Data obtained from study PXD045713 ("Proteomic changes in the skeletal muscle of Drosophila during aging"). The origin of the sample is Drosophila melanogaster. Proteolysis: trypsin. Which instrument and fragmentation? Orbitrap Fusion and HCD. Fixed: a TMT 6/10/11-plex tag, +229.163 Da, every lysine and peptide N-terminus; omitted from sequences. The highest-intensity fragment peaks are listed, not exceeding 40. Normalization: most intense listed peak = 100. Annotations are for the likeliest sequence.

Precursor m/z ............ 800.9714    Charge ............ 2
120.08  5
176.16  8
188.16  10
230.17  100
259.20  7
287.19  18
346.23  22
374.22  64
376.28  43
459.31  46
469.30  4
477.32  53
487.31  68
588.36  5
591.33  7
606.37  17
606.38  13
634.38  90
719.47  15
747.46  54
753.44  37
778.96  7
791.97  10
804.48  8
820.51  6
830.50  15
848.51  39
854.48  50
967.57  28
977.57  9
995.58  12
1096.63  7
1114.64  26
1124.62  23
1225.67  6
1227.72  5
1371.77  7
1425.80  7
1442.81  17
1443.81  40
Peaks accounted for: 230.17 [intact tag], 634.38 [b4], 487.31 [b3], 374.22 [b2], 747.46 [b5], 477.32 [y2], 854.48 [y5], 459.31 [a3], 376.28 [y1], 848.51 [b6], 753.44 [y4], 967.57 [y6], 1114.64 [y7], 1124.62 [b8], 346.23 [a2], 287.19 [b1], 606.37 [y3], 719.47 [a5], 830.50 [b6-H2O], 606.38 [a4], 995.58 [b7], 791.97 [p-H2O^2], 977.57 [b7-H2O], 1096.63 [y7-H2O], 259.20 [a1], 820.51 [a6], 1225.67 [b9], 120.08 [immonium F], 1227.72 [y8], 588.36 [y3-H2O], 469.30 [b3-H2O]
Peptide call: GSIFLTFETK
Estimated confidence: 99%
Other possibilities: -
Molecular formula: C70[13C]8H123N13[15N]2O20
Calculated mass: 1599.9278 Da
Explained intensity: 89%
Bond coverage: 9 of 9
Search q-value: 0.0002
Protein: La protein homolog (La, P40796)
Neutral mass: 1599.928 Da
Order taken from the database: none